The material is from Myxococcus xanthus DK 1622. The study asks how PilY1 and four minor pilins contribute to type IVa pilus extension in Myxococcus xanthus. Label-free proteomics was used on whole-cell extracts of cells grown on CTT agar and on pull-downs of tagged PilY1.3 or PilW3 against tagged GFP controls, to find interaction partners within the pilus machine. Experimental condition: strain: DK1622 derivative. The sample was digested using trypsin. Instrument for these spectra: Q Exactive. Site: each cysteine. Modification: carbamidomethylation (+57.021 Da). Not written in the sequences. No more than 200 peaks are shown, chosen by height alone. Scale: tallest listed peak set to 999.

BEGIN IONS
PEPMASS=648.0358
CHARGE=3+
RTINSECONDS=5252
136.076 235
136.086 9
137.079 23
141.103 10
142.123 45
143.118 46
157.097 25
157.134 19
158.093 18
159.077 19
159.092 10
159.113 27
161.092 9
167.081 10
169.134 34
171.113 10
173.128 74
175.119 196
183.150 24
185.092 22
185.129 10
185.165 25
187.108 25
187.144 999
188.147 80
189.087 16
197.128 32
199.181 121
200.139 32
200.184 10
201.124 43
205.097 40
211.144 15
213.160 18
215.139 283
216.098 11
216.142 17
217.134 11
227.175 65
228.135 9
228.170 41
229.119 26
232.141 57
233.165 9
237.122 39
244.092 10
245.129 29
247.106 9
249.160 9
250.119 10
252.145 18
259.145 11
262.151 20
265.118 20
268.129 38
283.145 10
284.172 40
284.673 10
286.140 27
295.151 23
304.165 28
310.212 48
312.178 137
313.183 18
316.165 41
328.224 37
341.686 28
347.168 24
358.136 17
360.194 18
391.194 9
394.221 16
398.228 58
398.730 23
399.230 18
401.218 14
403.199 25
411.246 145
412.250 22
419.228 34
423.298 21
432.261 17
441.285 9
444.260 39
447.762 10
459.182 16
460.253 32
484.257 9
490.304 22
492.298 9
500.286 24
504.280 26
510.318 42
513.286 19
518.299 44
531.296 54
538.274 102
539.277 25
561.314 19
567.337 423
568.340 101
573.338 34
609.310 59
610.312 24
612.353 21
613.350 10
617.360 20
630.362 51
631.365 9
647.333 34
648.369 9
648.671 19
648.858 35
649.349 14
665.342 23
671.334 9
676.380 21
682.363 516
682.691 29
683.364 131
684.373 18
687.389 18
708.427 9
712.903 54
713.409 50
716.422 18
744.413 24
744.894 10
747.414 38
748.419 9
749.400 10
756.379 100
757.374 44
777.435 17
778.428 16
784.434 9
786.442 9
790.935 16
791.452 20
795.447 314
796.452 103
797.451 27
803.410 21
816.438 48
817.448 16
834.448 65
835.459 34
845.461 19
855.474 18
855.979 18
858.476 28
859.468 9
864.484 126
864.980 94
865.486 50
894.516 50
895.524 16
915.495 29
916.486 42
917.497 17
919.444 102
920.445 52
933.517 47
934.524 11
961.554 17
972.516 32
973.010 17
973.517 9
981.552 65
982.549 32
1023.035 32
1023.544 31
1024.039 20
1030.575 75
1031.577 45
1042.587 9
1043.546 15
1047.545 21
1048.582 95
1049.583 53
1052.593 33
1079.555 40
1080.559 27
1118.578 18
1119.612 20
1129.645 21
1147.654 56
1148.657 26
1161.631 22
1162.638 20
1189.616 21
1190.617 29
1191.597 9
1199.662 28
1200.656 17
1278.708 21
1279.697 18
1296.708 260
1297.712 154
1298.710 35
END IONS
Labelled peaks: {"175.119": "y1", "312.178": "y2", "411.246": "y3", "510.318": "y4", "567.337": "y5", "284.172": "y5^2", "682.363": "y6", "341.686": "y6^2", "795.447": "y7", "398.228": "y7^2", "894.516": "y8", "447.762": "y8^2", "981.552": "y9", "1052.593": "y10", "1199.662": "y11", "1296.708": "y12", "712.903": "y13^2", "864.484": "y16^2", "215.139": "b2", "419.228": "b4", "518.299": "b5", "961.554": "b9", "1048.582": "b10", "1147.654": "b11", "158.093": "y1-NH3", "295.151": "y2-NH3", "394.221": "y3-NH3", "665.342": "y6-NH3", "777.435": "y7-H2O", "778.428": "y7-NH3", "855.474": "y16-H2O^2", "197.128": "b2-H2O", "401.218": "b4-H2O", "500.286": "b5-H2O", "1030.575": "b10-H2O", "1129.645": "b11-H2O", "187.144": "a2", "490.304": "a5", "157.097": "int. GV", "159.077": "int. AS", "159.113": "int. SV-CO", "185.165": "int. VL-CO", "187.108": "int. SV", "201.124": "int. LD-CO", "205.097": "int. FG", "213.160": "int. VL", "217.134": "int. PF-CO", "228.170": "int. VK", "229.119": "int. LD", "245.129": "int. PF", "286.140": "int. LDG", "304.165": "int. FGV", "316.165": "int. PFA", "403.199": "int. PFAS", "432.261": "int. FGVK", "444.260": "int. KPFA", "188.147": "a2 iso1", "216.142": "b2 iso1", "284.673": "y5^2 iso1", "313.183": "y2 iso1", "398.730": "y7^2 iso1", "399.230": "y7^2 iso2", "412.250": "y3 iso1", "568.340": "y5 iso1", "683.364": "y6 iso1", "684.373": "y6 iso2", "713.409": "y13^2 iso1", "796.452": "y7 iso1", "797.451": "y7 iso2", "855.979": "y16-H2O^2 iso1", "864.980": "y16^2 iso1", "865.486": "y16^2 iso2", "895.524": "y8 iso1", "982.549": "y9 iso1", "1031.577": "b10-H2O iso1", "1049.583": "b10 iso1", "1148.657": "b11 iso1", "1200.656": "y11 iso1", "1297.712": "y12 iso1", "1298.710": "y12 iso2"}
Rank 1: TIFGVKPFASVLDGVVHR (prob. 99%)
Precursor mass error: +1.0 ppm; Explained intensity: 64%; Backbone bonds with an ion: 15 of 17; Source protein: FAD/NAD(P)-binding domain-containing protein (MXAN_0181, Q1DFV9); Residues the ladder does not order: T1-I2, F3-G4